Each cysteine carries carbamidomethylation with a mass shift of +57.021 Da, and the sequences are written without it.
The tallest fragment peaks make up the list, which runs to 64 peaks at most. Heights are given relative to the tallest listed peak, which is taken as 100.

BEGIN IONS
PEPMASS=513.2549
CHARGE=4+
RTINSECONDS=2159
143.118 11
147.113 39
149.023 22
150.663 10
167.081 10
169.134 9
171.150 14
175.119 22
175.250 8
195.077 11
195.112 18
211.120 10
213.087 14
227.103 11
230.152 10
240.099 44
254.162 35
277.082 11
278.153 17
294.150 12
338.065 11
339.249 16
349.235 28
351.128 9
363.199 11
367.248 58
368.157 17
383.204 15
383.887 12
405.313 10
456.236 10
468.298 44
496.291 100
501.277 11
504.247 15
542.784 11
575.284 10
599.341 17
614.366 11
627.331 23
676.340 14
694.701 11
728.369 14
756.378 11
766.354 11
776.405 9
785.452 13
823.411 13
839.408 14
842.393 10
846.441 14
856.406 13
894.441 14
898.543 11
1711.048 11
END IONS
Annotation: 147.113 [y1], 175.119 [b3-18^2], 230.152 [y2-64], 254.162 [b2], 294.150 [y2], 339.249 [a3], 349.235 [b3-18], 367.248 [b3], 383.204 [internal RPE], 468.298 [a4], 496.291 [b4], 575.284 [y9-17^2], 627.331 [b5], 676.340 [y5], 756.378 [b6], 839.408 [y6], 842.393 [y13^2]
First choice: RPLEMEQQQAYRPEM(ox)K
Est. probability: 0.95
PTMs: oxidation on M15 | Mass error: +6.5 ppm | Share of listed intensity explained: 48% | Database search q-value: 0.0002 | Protein match: Heterogeneous nuclear ribonucleoprotein U-like protein 1 (HNRNPUL1, Q9BUJ2) | Residues the ladder does not order: R1-P2, Q7-A10, R12-E14

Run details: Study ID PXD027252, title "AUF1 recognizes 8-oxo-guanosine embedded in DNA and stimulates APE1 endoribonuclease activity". Species: Homo sapiens. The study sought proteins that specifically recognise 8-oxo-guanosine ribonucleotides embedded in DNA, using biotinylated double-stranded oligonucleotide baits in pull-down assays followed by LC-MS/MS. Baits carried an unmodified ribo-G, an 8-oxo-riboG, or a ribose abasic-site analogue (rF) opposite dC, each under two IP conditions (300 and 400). Conditions of this sample: treatment: bait: dsDNA with 8-oxo-riboG. The peptides come from proteins digested with trypsin. Data were collected with HCD fragmentation on Q Exactive.